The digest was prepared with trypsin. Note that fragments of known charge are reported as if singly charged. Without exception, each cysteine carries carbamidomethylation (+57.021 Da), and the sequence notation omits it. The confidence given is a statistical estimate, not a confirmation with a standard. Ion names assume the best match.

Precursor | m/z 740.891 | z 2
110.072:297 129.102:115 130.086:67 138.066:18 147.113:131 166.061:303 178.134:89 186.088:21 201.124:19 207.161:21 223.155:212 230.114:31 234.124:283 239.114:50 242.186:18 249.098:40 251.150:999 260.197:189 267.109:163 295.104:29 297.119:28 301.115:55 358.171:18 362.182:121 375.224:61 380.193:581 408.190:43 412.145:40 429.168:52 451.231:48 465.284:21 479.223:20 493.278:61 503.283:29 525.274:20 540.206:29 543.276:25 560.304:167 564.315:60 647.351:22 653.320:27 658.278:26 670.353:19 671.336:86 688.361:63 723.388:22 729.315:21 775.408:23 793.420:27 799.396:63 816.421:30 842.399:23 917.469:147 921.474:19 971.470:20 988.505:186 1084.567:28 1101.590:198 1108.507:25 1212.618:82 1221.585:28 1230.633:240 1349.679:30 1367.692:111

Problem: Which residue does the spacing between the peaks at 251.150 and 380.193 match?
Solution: Gap 129.043: glutamate (E), residue mass 129.043.

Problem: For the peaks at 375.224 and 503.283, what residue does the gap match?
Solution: Gap 128.059: glutamine (Q), residue mass 128.059.

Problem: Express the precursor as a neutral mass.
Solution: The neutral mass is 1479.767 Da, from (m/z − 1.00728) × 2.

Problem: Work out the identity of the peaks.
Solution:
m/z 110.072: immonium H
m/z 129.102: y_1-18
m/z 130.086: y_1-17
m/z 147.113: y_1
m/z 186.088: int(QG)
m/z 223.155: a_2
m/z 230.114: int(TQ)
m/z 239.114: int(HE-28)
m/z 242.186: y_2-18
m/z 249.098: int(HE-18)
m/z 251.150: b_2
m/z 260.197: y_2
m/z 267.109: int(HE)
m/z 301.115: int(GQD)
m/z 358.171: int(TQQ)
m/z 362.182: b_3-18
m/z 375.224: y_3
m/z 380.193: b_3
m/z 451.231: int(HELA)
m/z 465.284: a_4
m/z 493.278: b_4
m/z 503.283: y_4
m/z 543.276: y_5-17
m/z 560.304: y_5
m/z 564.315: b_5
m/z 647.351: b_6-18
m/z 670.353: y_6-18
m/z 671.336: y_6-17
m/z 688.361: y_6
m/z 775.408: b_7-18
m/z 793.420: b_7
m/z 799.396: y_7-17
m/z 816.421: y_7
m/z 917.469: y_8
m/z 921.474: b_8
m/z 988.505: y_9
m/z 1084.567: y_10-17
m/z 1101.590: y_10
m/z 1212.618: y_11-18
m/z 1221.585: b_11
m/z 1230.633: y_11
m/z 1349.679: y_12-18
m/z 1367.692: y_12

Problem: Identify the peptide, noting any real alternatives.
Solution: LHELATQQGQDLK
Certainty: near certain

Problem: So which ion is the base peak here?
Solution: At m/z 251.150 the ion is b_2, which denotes the first 2 residues (LH), charge 1+.

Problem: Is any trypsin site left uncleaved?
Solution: It has none.

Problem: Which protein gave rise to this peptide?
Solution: Integrin-linked protein kinase (LOC118272713, A0A2H1V9X2, Spodoptera frugiperda), residues 148 to 160; number of other genes with the same peptide: 1.